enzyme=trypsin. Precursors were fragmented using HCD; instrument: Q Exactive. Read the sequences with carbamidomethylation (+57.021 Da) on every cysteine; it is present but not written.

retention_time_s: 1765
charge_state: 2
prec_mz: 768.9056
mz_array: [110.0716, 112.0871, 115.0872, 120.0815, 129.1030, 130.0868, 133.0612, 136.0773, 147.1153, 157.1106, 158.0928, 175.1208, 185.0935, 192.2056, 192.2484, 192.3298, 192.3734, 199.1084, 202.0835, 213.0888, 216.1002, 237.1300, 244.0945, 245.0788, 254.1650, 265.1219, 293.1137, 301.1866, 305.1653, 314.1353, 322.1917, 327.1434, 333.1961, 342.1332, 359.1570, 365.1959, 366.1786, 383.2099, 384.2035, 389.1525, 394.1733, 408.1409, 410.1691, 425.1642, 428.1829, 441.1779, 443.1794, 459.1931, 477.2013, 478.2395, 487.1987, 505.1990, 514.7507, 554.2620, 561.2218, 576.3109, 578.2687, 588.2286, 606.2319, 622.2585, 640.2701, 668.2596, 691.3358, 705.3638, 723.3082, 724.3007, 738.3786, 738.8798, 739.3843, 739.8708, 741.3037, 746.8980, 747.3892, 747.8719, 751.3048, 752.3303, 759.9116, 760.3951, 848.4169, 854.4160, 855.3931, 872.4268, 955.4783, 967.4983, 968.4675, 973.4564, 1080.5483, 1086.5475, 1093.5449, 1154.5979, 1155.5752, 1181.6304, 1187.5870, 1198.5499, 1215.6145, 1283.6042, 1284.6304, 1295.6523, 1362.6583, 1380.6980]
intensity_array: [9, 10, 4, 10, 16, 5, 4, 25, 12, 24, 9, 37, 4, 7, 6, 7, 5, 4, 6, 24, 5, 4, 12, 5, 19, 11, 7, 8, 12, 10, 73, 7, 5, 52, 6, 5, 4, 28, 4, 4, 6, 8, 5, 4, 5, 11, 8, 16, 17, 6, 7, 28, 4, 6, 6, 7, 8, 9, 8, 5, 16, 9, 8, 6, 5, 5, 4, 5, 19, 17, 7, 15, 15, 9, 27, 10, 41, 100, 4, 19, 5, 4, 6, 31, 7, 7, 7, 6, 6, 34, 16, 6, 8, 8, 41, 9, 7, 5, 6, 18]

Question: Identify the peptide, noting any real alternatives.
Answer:
#1 RPEPATGYTLEFR, 99%

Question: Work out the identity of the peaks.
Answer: 112.0871 = imm. R-NH3 | 120.0815 = imm. F | 136.0773 = imm. Y | 157.1106 = y1-H2O | 158.0928 = y1-NH3 | 175.1208 = y1 | 237.1300 = b2-NH3 | 254.1650 = b2 | 305.1653 = y2-NH3 | 322.1917 = y2 | 365.1959 = b3-H2O | 366.1786 = b3-NH3 | 383.2099 = b3 | 478.2395 = b9-H2O 2+ | 759.9116 = precursor-H2O 2+ | 760.3951 = precursor-NH3 2+ | 854.4160 = b8-H2O | 855.3931 = b8-NH3 | 872.4268 = b8 | 955.4783 = b9-H2O | 968.4675 = y8-H2O | 1086.5475 = b10 | 1154.5979 = y10 | 1215.6145 = b11 | 1362.6583 = b12 | 1380.6980 = y12

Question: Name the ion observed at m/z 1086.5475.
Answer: m/z 1086.5475: b10, the first 10 residues (RPEPATGYTL), charge 1+.

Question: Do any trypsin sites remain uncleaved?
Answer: The peptide contains none.